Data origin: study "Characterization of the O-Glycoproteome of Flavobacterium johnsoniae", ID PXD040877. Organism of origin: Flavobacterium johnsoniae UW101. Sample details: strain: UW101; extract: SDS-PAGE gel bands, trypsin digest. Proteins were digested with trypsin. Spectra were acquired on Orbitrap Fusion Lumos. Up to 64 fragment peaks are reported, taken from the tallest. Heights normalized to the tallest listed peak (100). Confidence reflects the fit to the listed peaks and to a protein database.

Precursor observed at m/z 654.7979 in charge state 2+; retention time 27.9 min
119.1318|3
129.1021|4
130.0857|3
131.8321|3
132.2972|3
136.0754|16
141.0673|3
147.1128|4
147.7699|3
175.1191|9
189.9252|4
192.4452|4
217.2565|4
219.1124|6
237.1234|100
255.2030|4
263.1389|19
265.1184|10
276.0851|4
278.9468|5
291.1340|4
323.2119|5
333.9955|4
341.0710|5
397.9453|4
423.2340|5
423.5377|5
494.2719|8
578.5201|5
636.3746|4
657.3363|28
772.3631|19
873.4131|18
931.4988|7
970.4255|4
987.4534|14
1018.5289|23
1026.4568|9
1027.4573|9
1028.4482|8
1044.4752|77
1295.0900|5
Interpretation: TYGNTDYATFR (prob. 99%)
Modified residues: none
Monoisotopic mass: 1307.5782 Da
Backbone bonds with an ion: 8 of 10
Source protein: T9SS type A sorting domain-containing protein (Fjoh_3777, A5FDD4)
Position in protein: 328-338
Species: Flavobacterium johnsoniae
Order not shown by the fragments: T1-Y2, T9-F10
Fragment matches:
136.0754,Imm-Y
175.1191,y1
237.1234,a2
265.1184,b2
423.2340,y3
494.2719,y4
657.3363,y5
772.3631,y6
873.4131,y7
970.4255,y8-NH3
987.4534,y8
1026.4568,y9-H2O
1027.4573,y9-NH3
1044.4752,y9